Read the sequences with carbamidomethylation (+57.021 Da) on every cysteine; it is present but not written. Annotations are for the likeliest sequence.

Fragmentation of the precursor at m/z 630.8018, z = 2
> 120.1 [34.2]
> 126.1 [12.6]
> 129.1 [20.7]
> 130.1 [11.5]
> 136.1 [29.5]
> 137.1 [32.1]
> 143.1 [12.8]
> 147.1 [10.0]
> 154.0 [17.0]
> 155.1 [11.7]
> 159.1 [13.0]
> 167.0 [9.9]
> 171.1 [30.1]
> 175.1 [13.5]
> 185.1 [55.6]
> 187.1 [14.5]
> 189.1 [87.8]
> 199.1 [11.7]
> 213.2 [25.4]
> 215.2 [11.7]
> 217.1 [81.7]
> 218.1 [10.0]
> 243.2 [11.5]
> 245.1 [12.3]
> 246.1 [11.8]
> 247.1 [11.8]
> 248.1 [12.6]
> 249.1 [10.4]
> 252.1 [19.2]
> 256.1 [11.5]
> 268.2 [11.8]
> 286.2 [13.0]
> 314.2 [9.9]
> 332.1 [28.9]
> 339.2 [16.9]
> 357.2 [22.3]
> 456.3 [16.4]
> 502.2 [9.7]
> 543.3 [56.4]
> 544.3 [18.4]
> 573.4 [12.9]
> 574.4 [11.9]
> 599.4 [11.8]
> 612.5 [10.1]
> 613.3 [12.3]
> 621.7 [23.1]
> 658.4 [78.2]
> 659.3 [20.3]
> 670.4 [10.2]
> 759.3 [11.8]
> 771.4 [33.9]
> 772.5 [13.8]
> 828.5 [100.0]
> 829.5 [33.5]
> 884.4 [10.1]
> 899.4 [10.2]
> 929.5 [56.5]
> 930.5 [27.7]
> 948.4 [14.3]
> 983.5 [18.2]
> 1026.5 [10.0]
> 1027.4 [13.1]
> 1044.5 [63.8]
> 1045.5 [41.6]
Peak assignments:
185.1 → y1 +R(+10)
286.2 → y2 +T
357.2 → y3 +A
456.3 → y4 +V
543.3 → y5 +S
658.4 → y6 +D
771.4 → y7 +L
828.5 → y8 +G
929.5 → y9 +T
1044.5 → y10 +D
217.1 → b2 +SE
332.1 → b3 +D
268.2 → y2-H2O
339.2 → y3-H2O
1026.5 → y10-H2O
199.1 → b2-H2O
314.2 → b3-H2O
189.1 → a2
621.7 → precursor-H2O++
544.3 → y5 13C
659.3 → y6 13C
772.5 → y7 13C
829.5 → y8 13C
930.5 → y9 13C
1045.5 → y10 13C
Top candidate: SEDTGLDSVATR(+10) (prob. 99%)
Modified residues: a heavy SILAC label on R12
Precursor mass error: +1.7 ppm
Neutral mass: 1259.589 Da
Order taken from the database: S1-E2

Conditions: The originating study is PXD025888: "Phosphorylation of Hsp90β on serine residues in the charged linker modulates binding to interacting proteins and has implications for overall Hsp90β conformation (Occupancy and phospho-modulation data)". Sample from Homo sapiens. Acquisition was done on Orbitrap Fusion. Expect fragment mass errors of up to 0.5 m/z.